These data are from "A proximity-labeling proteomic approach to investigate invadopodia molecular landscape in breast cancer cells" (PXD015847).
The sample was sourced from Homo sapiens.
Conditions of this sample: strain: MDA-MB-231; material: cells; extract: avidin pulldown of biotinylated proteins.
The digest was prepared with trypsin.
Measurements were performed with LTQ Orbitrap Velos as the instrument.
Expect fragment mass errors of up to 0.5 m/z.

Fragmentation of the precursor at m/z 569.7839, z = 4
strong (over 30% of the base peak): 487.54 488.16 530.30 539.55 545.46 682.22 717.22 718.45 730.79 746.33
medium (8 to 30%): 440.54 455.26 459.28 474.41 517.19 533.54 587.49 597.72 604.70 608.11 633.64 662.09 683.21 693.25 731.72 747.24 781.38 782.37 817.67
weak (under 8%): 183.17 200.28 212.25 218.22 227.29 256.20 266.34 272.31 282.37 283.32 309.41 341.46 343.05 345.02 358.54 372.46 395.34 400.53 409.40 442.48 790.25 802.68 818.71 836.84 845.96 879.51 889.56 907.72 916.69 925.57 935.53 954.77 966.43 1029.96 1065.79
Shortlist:
  KASGDKETPPAEGEGH[+57.0215]EAPIAK (confidence 0.35)
  KASGDKETPPAEGEGHE[+57.0215]APIAK (confidence 0.35)
Localization is not certain.
Fragment ions under the best match: 218.22 y2; 879.51 y8; 440.54 y8^2; 633.64 y12^2; 682.22 y13^2; 455.26 y13^3; 730.79 y14^2; 487.54 y14^3; 781.38 y15^2; 693.25 y20^3; 459.28 b5; 409.40 b8^2; 889.56 b17^2; 183.17 b2-NH3; 533.54 y10^2 or b11-NH3^2; 587.49 b6 or b17-H2O^3